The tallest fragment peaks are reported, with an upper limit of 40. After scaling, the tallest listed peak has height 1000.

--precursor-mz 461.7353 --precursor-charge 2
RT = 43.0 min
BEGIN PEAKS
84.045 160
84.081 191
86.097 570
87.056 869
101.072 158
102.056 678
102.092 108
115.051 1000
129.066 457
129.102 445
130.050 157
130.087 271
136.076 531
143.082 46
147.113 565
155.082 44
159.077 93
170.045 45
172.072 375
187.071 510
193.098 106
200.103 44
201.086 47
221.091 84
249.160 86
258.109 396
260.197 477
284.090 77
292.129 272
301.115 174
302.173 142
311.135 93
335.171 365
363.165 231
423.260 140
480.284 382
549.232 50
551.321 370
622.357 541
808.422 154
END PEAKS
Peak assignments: 147.113: y1 +K; 260.197: y2 +I; 423.260: y3 +Y; 480.284: y4 +G; 551.321: y5 +A; 622.357: y6 +A; 808.422: y8 +GE; 115.051: b1 +[Carbamyl]-A; 172.072: b2 +G; 301.115: b3 +E; 129.102: y1-H2O; 130.087: y1-NH3; 87.056: a1; 101.072: int. AG-CO; 129.066: int. AG; 143.082: int. AA; 159.077: int. GE-CO; 187.071: int. GE; 193.098: int. GY-CO; 200.103: int. AAG; 201.086: int. EA; 221.091: int. GY; 258.109: int. GEA; 292.129: int. AGY; 363.165: int. AAGY; 84.045: E-H2O immonium; 84.081: K-NH3 immonium; 86.097: L/I immonium; 102.056: E immonium; 136.076: Y immonium
Top candidate: [Carbamyl]-AGEAAGYIK (90%)
Explained intensity: 90%
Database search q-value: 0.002
Observed mass: 921.456 Da

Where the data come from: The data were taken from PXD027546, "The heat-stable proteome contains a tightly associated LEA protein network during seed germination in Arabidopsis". Sample from Arabidopsis thaliana. Sample details: strain: Col-0; genotype: wild type; extract: heat-stable protein fraction. Digestion protease: trypsin. The mass spectrometer used was Q Exactive HF, with HCD as the fragmentation method.